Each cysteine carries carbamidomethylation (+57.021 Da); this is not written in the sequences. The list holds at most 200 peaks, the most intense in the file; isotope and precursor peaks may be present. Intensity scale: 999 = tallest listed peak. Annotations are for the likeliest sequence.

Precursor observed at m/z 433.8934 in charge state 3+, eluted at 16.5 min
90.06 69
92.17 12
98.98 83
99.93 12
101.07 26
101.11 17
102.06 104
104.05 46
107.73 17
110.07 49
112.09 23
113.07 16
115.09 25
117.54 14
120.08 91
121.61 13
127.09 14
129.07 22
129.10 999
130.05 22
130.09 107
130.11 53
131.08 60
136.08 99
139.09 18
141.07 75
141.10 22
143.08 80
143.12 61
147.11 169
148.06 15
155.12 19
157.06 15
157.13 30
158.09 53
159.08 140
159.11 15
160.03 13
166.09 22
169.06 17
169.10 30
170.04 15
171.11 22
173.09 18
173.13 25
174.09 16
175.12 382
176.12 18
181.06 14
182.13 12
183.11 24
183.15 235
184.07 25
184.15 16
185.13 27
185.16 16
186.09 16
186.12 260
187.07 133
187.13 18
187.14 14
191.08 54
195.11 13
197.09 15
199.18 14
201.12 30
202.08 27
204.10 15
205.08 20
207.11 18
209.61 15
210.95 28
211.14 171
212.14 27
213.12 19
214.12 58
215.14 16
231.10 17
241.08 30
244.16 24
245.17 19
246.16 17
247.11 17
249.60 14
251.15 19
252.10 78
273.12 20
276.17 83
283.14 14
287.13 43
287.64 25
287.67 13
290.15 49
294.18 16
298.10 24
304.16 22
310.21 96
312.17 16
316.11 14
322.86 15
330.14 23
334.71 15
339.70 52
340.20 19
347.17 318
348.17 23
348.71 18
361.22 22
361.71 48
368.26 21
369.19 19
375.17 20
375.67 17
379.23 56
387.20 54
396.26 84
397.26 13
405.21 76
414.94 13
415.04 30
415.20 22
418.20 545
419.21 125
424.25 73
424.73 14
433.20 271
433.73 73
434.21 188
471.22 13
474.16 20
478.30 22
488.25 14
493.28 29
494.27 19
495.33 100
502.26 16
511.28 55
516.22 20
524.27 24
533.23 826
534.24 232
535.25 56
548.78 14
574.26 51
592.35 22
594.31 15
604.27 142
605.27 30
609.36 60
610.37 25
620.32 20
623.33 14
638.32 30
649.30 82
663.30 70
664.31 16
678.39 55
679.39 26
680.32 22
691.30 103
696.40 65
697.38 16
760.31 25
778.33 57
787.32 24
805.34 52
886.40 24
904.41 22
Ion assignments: 175.12 [y1], 290.15 [y2], 347.17 [y3], 174.09 [y3++], 418.20 [y4], 209.61 [y4++], 533.23 [y5], 604.27 [y6], 691.30 [y7], 805.34 [y8], 904.41 [y9], 186.12 [b2], 396.26 [b4], 495.33 [b5], 609.36 [b6], 696.40 [b7], 348.71 [b7++], 158.09 [y1-NH3], 273.12 [y2-NH3], 330.14 [y3-NH3], 886.40 [y9-H2O], 169.10 [b2-NH3], 379.23 [b4-NH3], 478.30 [b5-NH3], 592.35 [b6-NH3], 678.39 [b7-H2O], 339.70 [b7-H2O++], 368.26 [a4], 101.07 [int(AG-CO)], 129.07 [int(AG)], 131.08 [int(SA-CO)], 141.07 [int(SA-H2O)], 159.08 [int(SA)], 183.15 [int(PI-CO)], 184.07 [int(NS-H2O)], 187.07 [int(AD)], 202.08 [int(NS)], 211.14 [int(PI)], 214.12 [int(VN)], 310.21 [int(PIV)], 511.28 [int(PIVNS)], 101.11 [imm K], 112.09 [imm R-NH3], 176.12 [y1 13C], 184.15 [int(PI-CO) 13C], 187.13 [b2 13C], 348.17 [y3 13C], 397.26 [b4 13C], 419.21 [y4 13C], 534.24 [y5 13C], 535.25 [y5 13C2], 605.27 [y6 13C], 610.37 [b6 13C], 679.39 [b7-H2O 13C]
ID: GKPIVNSADAGDR
Probability: 0.98
Theoretical neutral mass: 1298.6579 Da
Bonds covered: 10 of 12

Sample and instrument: The digest was prepared with trypsin.